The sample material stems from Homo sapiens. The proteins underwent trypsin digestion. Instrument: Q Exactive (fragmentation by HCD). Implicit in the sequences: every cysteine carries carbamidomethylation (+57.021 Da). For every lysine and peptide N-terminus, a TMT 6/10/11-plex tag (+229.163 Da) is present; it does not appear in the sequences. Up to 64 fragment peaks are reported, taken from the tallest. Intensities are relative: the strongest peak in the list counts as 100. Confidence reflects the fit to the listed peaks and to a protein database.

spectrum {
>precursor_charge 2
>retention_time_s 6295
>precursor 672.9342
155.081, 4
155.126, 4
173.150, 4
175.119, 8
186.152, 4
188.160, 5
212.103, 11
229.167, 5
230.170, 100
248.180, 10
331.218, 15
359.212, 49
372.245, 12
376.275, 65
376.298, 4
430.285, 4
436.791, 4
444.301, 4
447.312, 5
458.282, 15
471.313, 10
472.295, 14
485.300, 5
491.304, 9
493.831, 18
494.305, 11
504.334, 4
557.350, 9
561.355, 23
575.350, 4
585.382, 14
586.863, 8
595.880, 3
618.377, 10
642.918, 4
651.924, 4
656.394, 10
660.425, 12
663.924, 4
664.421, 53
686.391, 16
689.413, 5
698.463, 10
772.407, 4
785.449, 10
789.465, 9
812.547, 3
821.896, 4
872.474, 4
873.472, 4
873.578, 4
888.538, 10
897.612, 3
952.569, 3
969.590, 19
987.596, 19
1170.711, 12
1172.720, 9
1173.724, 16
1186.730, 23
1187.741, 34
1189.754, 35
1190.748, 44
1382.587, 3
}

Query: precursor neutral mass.
1343.854 Da, obtained as 2 × (m/z − 1.00728).

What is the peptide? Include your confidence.
EILIRDK
Confidence: 0.95
Could also be: none found

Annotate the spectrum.
230.170 -> intact tag, 376.275 -> y1, 664.421 -> precursor-17(2+), 359.212 -> b1, 969.590 -> b6, 493.831 -> y6(2+), 331.218 -> a1, 472.295 -> b2, 585.382 -> b3, 698.463 -> b4, 491.304 -> y2, 485.300 -> b6(2+), 444.301 -> a2, 873.578 -> y5, 663.924 -> precursor-18(2+), 952.569 -> b6-17
Probable co-eluting peptide: EVVEVGQK (2+), giving 458.282 -> b2, 504.334 -> y2, 557.350 -> b3, 561.355 -> y3, 660.425 -> y4, 686.391 -> b4, 789.465 -> y5, 888.538 -> y6, 987.596 -> y7